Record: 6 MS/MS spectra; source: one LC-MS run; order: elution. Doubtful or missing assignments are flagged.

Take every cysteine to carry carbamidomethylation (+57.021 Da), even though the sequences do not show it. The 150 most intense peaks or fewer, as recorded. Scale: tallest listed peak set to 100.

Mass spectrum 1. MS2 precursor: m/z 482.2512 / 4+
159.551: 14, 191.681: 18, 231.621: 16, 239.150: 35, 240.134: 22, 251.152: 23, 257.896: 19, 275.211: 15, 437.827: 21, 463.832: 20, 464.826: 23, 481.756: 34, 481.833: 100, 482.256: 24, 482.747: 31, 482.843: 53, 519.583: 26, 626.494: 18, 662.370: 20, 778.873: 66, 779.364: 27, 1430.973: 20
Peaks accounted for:
* 275.211 = y2
* 519.583 = y13+++
* 662.370 = y5
* 778.873 = y13++
Sequences that fit:
1. IQKPPNVEDDQCINKK (confidence 0.60)
2. something else (confidence 0.40)

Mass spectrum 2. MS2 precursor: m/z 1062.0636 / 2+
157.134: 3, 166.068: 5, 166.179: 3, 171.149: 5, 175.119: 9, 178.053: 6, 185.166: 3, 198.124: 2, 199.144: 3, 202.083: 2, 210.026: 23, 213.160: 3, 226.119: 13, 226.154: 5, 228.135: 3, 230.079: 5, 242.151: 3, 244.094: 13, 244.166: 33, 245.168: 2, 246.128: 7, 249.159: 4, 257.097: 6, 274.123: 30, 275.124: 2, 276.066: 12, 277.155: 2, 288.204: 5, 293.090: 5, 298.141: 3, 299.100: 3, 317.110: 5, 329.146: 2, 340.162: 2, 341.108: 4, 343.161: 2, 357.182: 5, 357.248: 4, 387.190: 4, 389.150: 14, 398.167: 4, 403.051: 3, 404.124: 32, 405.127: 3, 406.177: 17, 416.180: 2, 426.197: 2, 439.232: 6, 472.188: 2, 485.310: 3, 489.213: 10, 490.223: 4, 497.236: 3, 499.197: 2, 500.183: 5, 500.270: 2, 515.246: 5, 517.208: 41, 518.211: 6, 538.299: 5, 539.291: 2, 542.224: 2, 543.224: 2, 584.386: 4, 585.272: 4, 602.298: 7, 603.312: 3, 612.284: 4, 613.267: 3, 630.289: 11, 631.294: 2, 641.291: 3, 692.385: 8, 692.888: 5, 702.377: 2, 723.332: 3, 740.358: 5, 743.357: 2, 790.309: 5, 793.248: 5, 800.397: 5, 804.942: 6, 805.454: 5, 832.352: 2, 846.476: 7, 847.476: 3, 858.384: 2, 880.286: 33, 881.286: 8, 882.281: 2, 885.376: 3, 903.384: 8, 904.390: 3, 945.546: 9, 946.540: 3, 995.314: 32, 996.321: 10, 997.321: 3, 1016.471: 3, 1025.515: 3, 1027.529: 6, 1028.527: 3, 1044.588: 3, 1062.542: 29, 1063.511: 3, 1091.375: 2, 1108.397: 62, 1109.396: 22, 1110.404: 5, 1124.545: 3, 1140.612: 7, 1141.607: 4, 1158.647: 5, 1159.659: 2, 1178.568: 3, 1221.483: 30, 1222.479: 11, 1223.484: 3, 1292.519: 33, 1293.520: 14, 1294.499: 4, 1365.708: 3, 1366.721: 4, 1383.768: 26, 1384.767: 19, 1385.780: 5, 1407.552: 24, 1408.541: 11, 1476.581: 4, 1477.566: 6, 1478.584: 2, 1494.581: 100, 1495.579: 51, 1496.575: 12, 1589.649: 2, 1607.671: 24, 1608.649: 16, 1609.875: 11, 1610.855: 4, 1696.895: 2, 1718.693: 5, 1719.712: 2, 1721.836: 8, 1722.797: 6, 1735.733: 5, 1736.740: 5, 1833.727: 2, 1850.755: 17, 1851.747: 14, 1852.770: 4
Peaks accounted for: nothing assigned
Sequences that fit: unidentified
A peptide near this m/z would explain some peaks: VVNNSPQPQNVVFDVQIPK (2+, m/z 1061.57): b2 199.144, y2 244.166, y3 357.248, y4 485.310, y7 846.476, y8 945.546, y10 1158.647, y12 1383.768

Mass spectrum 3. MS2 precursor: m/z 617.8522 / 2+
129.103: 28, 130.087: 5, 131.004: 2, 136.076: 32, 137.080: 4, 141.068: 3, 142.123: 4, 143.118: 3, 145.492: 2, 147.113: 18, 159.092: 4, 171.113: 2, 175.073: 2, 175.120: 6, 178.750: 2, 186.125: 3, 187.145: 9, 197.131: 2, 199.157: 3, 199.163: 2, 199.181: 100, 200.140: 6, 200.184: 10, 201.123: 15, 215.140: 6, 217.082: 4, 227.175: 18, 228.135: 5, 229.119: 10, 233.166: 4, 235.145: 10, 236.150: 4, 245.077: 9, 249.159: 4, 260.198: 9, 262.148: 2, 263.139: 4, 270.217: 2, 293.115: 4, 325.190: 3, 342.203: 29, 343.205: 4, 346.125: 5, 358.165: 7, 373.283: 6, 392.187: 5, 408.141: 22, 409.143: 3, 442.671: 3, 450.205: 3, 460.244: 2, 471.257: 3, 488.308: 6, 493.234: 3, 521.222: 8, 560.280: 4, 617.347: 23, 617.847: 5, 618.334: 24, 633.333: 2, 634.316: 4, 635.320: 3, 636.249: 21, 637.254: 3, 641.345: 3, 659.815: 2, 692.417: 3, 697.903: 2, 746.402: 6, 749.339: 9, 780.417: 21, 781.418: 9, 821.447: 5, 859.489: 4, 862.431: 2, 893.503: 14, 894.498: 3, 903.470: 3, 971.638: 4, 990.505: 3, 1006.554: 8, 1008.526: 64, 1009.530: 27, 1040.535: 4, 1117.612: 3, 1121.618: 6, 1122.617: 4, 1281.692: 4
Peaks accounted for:
* 129.103 = y1-H2O
* 130.087 = y1-NH3
* 136.076 = Y immonium
* 137.080 = Y immonium isotope
* 147.113 = y1
* 199.181 = a2
* 200.184 = a2 isotope
* 201.123 = int. ID-CO
* 217.082 = int. ED-CO
* 227.175 = b2
* 229.119 = int. ID
* 245.077 = int. ED
* 260.198 = y2
* 293.115 = int. YE
* 342.203 = b3
* 343.205 = b3 isotope
* 358.165 = int. EDI
* 373.283 = y3
* 408.141 = int. YED
* 409.143 = int. YED isotope
* 488.308 = y4
* 521.222 = int. DIYE
* 780.417 = y6
* 781.418 = y6 isotope
* 862.431 = b7
* 893.503 = y7
* 894.498 = y7 isotope
* 990.505 = y8-H2O
* 1008.526 = y8
* 1009.530 = y8 isotope
* 1121.618 = y9
* 1122.617 = y9 isotope
Sequences that fit:
1. LIDIYEDILK (confidence 0.98)
Likely interfering peptide: LTDEIFQFIKDENLK (3+, m/z 618.33): b2 215.140, y6 746.402, y7 859.489, y8 1006.554, y10 1281.692

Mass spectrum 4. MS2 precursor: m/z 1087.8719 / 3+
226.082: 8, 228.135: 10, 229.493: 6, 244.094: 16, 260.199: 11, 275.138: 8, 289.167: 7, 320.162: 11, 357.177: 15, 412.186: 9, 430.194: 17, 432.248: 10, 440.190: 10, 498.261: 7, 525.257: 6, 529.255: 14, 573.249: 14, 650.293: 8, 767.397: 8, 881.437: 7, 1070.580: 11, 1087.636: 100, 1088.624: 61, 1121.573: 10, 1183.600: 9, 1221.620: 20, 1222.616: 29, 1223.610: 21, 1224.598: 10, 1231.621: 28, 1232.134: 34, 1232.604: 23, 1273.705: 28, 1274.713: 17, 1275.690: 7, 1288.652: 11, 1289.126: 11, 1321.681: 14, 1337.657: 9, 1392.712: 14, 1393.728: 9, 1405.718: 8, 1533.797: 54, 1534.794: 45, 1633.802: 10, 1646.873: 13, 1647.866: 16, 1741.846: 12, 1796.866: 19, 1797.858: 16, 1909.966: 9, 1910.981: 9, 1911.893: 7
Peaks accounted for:
* 357.177 = int. EIN
* 440.190 = int. NPNN
* 573.249 = b5
* 1222.616 = y20-H2O++
* 1231.621 = y20++
* 1273.705 = y10
* 1274.713 = y10 isotope
* 1288.652 = y21++
* 1633.802 = y13
* 1796.866 = y14
* 1797.858 = y14 isotope
* 1909.966 = y15
* 1910.981 = y15 isotope
Sequences that fit:
1. SEINELNPNNNLLYDNMPLNHFEILYK (confidence 0.90)
Likely interfering peptide: TAFISDFAVTADGNAFIGDIK (2+, m/z 1087.05): y2 260.199, b3 320.162, y4 432.248, y12 1221.620, b17 1741.846

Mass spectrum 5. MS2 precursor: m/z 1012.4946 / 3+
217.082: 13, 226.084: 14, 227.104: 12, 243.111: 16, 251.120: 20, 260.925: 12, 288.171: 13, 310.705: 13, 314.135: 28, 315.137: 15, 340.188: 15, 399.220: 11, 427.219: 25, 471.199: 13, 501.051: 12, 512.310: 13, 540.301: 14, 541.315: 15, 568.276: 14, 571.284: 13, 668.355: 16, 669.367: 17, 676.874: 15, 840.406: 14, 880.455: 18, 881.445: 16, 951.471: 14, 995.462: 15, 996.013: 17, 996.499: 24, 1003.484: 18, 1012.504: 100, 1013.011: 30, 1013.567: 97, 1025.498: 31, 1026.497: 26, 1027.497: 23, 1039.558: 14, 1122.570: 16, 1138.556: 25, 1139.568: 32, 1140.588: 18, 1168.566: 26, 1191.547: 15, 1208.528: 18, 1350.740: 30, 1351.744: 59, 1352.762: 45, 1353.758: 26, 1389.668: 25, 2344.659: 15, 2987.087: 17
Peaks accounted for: nothing assigned
Sequences that fit: none found

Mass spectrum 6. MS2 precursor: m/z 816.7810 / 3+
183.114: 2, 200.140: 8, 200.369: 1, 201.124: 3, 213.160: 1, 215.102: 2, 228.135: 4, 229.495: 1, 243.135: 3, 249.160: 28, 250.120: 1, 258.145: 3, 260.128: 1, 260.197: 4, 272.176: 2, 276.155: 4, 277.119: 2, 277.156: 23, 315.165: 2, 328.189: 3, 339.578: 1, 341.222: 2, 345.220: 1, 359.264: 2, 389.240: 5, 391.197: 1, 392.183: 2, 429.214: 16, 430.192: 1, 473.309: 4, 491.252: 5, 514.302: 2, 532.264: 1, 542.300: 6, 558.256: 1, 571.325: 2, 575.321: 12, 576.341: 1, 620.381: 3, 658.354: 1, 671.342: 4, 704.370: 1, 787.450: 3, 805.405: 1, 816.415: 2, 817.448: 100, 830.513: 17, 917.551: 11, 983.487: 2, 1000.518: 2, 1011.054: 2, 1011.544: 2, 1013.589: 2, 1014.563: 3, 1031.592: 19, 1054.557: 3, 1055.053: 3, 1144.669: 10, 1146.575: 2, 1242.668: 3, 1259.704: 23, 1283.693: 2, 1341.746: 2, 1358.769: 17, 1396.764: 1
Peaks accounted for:
* 200.140 = a2
* 228.135 = b2
* 260.197 = y2
* 341.222 = b3
* 620.381 = b6-H2O
* 787.450 = y7
* 1011.054 = y18++
* 1013.589 = y9-H2O
* 1014.563 = y9-NH3
* 1031.592 = y9
* 1054.557 = y19++
* 1055.053 = y19++ isotope
* 1283.693 = y11
* 1396.764 = y12
Sequences that fit:
1. NLLSPLSNNVIHDLMPLESTLK (confidence 0.70)
2. something else (confidence 0.30)

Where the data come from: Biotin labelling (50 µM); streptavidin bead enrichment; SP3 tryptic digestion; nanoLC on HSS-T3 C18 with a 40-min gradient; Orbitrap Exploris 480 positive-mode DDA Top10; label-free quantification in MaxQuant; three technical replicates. The sample: organism: Plasmodium falciparum; strain: NF54; extract: streptavidin pull-down of biotinylated proteins; method: nanoLC-MS/MS Orbitrap Exploris 480 DDA positive mode. The proteins underwent trypsin digestion. Precursors were fragmented using HCD.